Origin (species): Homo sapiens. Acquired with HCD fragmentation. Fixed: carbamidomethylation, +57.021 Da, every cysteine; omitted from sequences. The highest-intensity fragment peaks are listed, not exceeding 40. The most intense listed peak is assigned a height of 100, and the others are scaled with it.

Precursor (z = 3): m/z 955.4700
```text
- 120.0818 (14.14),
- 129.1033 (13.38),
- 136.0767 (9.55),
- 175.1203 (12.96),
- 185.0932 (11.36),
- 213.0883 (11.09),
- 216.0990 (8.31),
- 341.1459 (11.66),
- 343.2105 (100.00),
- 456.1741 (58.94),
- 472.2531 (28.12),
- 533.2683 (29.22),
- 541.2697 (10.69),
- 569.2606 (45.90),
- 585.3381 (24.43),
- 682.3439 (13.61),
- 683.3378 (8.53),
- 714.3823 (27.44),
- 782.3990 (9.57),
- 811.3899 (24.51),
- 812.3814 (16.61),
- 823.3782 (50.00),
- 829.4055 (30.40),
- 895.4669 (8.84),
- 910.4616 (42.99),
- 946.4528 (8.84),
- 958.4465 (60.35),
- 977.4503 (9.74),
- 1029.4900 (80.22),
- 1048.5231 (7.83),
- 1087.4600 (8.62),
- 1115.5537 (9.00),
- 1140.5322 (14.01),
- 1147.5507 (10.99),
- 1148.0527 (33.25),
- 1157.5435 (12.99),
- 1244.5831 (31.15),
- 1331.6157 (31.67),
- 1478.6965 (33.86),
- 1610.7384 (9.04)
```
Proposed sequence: (+42.01)-EVKERVEKNTMFSSQAEDELEPAR [0.98]
Modifications: acetylation on the N-terminus
Molecular formula: C120H194N34O45S
Precursor error: +7.8 ppm
Explained intensity: 54%
Assignments: 175.1203 y1 | 343.2105 y3 | 472.2531 y4 | 585.3381 y5 | 714.3823 y6 | 829.4055 y7 | 958.4465 y8 | 1029.4900 y9 | 1157.5435 y10 | 1244.5831 y11 | 1331.6157 y12 | 1478.6965 y13 | 1140.5322 b19^2 | 812.3814 y7-NH3 | 216.0990 int NT | 120.0818 F immonium